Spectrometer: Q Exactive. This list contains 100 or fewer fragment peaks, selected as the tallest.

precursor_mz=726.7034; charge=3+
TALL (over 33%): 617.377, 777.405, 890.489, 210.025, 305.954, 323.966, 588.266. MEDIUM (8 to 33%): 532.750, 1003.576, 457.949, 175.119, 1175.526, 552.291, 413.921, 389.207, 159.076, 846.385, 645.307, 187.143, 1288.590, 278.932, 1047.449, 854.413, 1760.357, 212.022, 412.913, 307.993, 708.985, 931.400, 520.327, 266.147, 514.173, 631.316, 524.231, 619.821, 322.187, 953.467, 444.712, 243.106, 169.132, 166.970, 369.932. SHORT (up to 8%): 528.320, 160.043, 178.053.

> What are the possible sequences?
{"SAAKGHYMSGGQLLC[Carbamidomethyl]PVVFR": 0.99}

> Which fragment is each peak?
| m/z | ion |
|---|---|
| 159.076 | b2 |
| 175.119 | y1 |
| 243.106 | GGQ internal |
| 322.187 | y2 |
| 389.207 | y6++ |
| 520.327 | y4 |
| 524.231 | b11++ |
| 552.291 | b6 |
| 588.266 | b12++ |
| 617.377 | y5 |
| 777.405 | y6 |
| 846.385 | b8 |
| 890.489 | y7 |
| 1003.576 | y8 |
| 1175.526 | b12 |